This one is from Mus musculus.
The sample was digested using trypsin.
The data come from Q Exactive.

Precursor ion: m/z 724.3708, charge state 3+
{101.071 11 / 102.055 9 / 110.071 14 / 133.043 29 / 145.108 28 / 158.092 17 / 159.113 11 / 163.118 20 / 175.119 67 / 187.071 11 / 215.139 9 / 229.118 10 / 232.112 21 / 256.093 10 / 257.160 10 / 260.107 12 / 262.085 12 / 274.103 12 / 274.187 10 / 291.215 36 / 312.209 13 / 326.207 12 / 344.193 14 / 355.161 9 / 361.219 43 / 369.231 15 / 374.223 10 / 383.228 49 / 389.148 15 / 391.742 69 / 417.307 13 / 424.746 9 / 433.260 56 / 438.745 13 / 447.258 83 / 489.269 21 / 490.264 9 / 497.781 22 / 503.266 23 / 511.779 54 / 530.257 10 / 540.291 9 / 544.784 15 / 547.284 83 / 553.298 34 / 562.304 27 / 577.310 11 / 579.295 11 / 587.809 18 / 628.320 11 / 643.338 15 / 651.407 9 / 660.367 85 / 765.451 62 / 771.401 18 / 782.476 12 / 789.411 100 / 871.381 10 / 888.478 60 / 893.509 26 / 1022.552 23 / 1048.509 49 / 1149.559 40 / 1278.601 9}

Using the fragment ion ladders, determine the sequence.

Taking the precursor at m/z 724.3708 with its charge of 3+, we get a neutral mass of 2170.091 Da.

Reading from the C-terminal end, the y series starts at water plus a proton (19.018):
y1 175.119: +156.101 = R
y2 274.187: +99.068 = V
y3 361.219: +87.032 = S
y4 490.264: +129.045 = E
y5 547.284: +57.020 = G
y6 660.367: +113.083 = L/I
y7 789.411: +129.044 = E
y8 888.478: +99.067 = V
y9 1048.509: +160.031 = C(+57.02)
y10 1149.559: +101.050 = T
y11 1278.601: +129.042 = E
Mass difference, last y ion to MH+: 892.50 = a gap that this step does not resolve

b ions read from the N-terminal end; the starting point is a proton (1.007):
b1 417.307: +416.300 = K(+144.10) with the terminal +144.10
b3 651.407: +234.100 = possibly A + Y, or F + S, or H + P (order not shown)
b4 765.451: +114.044 = N
b5 893.509: +128.058 = Q
b6 1022.552: +129.043 = E

Partial sequence: (+144.10)-K(+144.10)[234.100 Da]NQETC(+57.02)VELGESVR. Read L as L or I.

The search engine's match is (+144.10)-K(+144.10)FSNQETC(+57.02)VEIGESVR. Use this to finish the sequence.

FS weighs 234.100, for the gap of 234.100.
Peptide mass: 2170.093 Da (calculated).

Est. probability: 0.99
Peak identities: y1 175.119 | y2 274.187 | y3 361.219 | y4 490.264 | y5 547.284 | y6 660.367 | y7 789.411 | y8 888.478 | y9 1048.509 | y10 1149.559 | y11 1278.601 | b1 417.307 | b3 651.407 | b3(2+) 326.207 | b4 765.451 | b4(2+) 383.228 | b5 893.509 | b5(2+) 447.258 | b6 1022.552 | b6(2+) 511.779 | b7(2+) 562.304 | y1-17 158.092 | y2-17 257.160 | y3-17 344.193 | y5-17 530.257 | y6-17 643.338 | y7-18 771.401 | b4-18(2+) 374.223 | b5-17(2+) 438.745 | b6-17(2+) 503.266 | b7-18(2+) 553.298 | internal GE 187.071 | internal VE 229.118 | internal C(+57.02)V-28 232.112 | internal GES-18 256.093 | internal C(+57.02)V 260.107 | internal TC(+57.02) 262.085 | internal GES 274.103 | internal C(+57.02)VE 389.148 | imm(Q) 101.071 | imm(E) 102.055 | imm(C(cam)) 133.043 | cleaved tag 145.108